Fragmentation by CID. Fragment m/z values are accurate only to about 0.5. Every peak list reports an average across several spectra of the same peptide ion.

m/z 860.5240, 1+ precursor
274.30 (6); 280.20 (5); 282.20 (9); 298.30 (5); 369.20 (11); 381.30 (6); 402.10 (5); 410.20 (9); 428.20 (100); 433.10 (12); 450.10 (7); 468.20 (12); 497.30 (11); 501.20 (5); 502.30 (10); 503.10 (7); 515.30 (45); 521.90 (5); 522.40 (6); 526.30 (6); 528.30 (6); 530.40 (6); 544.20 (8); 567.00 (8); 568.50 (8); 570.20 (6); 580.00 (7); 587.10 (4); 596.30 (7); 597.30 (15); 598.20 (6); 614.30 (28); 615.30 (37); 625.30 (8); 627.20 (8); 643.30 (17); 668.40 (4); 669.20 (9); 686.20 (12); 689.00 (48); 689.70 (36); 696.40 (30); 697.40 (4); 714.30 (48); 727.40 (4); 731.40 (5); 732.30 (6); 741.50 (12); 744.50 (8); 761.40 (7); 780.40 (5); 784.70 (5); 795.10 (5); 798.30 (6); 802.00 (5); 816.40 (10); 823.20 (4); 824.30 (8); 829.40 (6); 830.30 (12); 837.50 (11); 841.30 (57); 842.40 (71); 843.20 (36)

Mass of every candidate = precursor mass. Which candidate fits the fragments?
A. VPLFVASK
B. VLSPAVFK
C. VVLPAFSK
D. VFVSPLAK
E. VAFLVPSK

D - VFVSPLAK. b and y ions matched in the spectrum: 3 for A, 4 for B, 4 for C, 8 for D and 4 for E.

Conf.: very strong
Assigned peaks: 428.20 [y4]; 433.10 [b4]; 497.30 [y5-H2O]; 502.30 [a5]; 515.30 [y5]; 597.30 [y6-NH3]; 598.20 [y6-NH3 iso1]; 614.30 [y6]; 615.30 [a6]; 625.30 [b6-H2O]; 643.30 [b6]; 696.40 [b7-H2O]; 697.40 [b7-H2O iso1]; 714.30 [b7]; 842.40 [precursor-H2O]